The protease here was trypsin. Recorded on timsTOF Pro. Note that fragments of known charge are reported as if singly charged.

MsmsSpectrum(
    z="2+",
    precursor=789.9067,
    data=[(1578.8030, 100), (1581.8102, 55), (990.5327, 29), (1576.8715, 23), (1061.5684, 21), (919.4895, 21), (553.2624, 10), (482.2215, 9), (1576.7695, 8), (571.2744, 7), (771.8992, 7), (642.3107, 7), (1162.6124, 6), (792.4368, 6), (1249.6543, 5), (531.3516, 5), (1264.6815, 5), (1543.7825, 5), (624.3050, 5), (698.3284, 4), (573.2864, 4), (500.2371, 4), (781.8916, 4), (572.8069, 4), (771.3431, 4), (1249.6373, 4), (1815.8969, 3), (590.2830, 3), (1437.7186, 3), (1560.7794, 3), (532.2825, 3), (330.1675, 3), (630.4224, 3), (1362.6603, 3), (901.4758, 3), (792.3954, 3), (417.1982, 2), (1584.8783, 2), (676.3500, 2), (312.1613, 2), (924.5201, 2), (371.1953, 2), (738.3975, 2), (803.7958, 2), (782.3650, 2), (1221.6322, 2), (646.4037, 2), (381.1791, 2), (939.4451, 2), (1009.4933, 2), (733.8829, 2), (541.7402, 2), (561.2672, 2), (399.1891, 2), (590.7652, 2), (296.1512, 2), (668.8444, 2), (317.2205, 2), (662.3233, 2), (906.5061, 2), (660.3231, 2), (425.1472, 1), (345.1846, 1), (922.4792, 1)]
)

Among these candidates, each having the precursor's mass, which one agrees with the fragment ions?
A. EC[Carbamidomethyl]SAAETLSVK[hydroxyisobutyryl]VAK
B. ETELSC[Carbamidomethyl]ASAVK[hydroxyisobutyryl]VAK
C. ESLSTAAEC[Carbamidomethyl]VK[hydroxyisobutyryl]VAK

C

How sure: 0.90
Fragment matches:
m/z 317.2205: y3
m/z 531.3516: y4
m/z 630.4224: y5
m/z 919.4895: y7
m/z 990.5327: y8
m/z 1061.5684: y9
m/z 1162.6124: y10
m/z 1249.6373: y11
m/z 330.1675: b3
m/z 417.1982: b4
m/z 660.3231: b7
m/z 901.4758: y7-H2O
m/z 572.8069: y10-H2O^2
m/z 312.1613: b3-H2O
m/z 399.1891: b4-H2O
m/z 500.2371: b5-H2O
m/z 571.2744: b6-H2O
m/z 642.3107: b7-H2O
m/z 771.3431: b8-H2O
m/z 1578.8030: prec